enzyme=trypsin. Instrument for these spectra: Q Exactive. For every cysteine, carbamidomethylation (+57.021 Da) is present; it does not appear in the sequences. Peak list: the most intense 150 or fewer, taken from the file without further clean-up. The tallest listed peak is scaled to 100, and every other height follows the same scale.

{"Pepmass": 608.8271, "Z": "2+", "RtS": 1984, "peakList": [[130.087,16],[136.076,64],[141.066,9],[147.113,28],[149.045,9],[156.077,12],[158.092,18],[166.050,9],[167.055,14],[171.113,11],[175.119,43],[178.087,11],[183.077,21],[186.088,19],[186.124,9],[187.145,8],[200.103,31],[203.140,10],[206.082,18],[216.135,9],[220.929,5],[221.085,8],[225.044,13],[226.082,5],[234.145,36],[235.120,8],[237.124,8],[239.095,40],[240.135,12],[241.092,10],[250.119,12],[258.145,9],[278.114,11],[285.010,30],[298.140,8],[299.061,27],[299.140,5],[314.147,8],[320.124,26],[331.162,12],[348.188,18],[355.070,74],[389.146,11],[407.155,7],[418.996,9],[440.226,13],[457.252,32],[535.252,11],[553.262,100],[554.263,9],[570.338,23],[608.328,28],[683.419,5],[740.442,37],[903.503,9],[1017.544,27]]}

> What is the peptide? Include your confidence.
AQNYGILPANR (confidence 0.99)

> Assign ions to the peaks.
y1 (175.119), y4 (457.252), y5 (570.338), y6 (683.419), y7 (740.442), y8 (903.503), y9 (1017.544), b2 (200.103), b3 (314.147), y1-17 (158.092), y4-17 (440.226), b2-17 (183.077), imm(Y) (136.076)